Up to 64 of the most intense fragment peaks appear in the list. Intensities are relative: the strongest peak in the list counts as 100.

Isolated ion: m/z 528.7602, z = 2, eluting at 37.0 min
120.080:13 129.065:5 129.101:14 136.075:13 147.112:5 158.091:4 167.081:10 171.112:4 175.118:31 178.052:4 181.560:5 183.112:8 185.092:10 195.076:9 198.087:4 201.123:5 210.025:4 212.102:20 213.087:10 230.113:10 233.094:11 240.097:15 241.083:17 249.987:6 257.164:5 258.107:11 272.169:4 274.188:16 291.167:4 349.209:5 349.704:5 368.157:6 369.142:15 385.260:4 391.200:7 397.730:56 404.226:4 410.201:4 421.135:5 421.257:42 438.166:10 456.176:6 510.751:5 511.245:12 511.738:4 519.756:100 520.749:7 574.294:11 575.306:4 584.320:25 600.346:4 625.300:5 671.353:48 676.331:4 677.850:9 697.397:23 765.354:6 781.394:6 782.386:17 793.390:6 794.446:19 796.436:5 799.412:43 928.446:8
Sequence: QEQSYFVR (0.99)
Molecular formula: C47H69N13O15 | Precursor mass error: +2.1 ppm | Matched intensity: 57% | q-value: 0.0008 | Source protein: Perilipin-3 (PLIN3, O60664) | Protein positions: 231-238 | Protein's organism: Homo sapiens
Ion assignments:
120.080 13 F immonium
129.065 5 n/a
129.101 14 n/a
136.075 13 Y immonium
147.112 5 n/a
158.091 4 y1-NH3
167.081 10 n/a
171.112 4 n/a
175.118 31 y1
178.052 4 n/a
181.560 5 n/a
183.112 8 n/a
185.092 10 n/a
195.076 9 n/a
198.087 4 n/a
201.123 5 n/a
210.025 4 n/a
212.102 20 n/a
213.087 10 n/a
230.113 10 a2
233.094 11 n/a
240.097 15 b2-H2O
241.083 17 b2-NH3
249.987 6 n/a
257.164 5 y2-NH3
258.107 11 b2
272.169 4 n/a
274.188 16 y2
291.167 4 n/a
349.209 5 n/a
349.704 5 n/a
368.157 6 b3-H2O
369.142 15 b3-NH3
385.260 4 n/a
391.200 7 y6-H2O(2+)
397.730 56 n/a
404.226 4 y3-NH3
410.201 4 n/a
421.135 5 n/a
421.257 42 y3
438.166 10 n/a
456.176 6 b4-NH3
510.751 5 n/a
511.245 12 n/a
511.738 4 n/a
519.756 100 precursor-H2O(2+)
520.749 7 n/a
574.294 11 n/a
575.306 4 n/a
584.320 25 y4
600.346 4 n/a
625.300 5 n/a
671.353 48 y5
676.331 4 n/a
677.850 9 n/a
697.397 23 n/a
765.354 6 n/a
781.394 6 y6-H2O
782.386 17 y6-NH3
793.390 6 n/a
794.446 19 n/a
796.436 5 n/a
799.412 43 y6
928.446 8 y7

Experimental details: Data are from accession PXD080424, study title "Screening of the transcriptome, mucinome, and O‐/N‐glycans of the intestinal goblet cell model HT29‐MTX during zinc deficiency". The sample was obtained from Homo sapiens. The digesting enzyme was trypsin. Acquisition: HCD on Orbitrap Eclipse.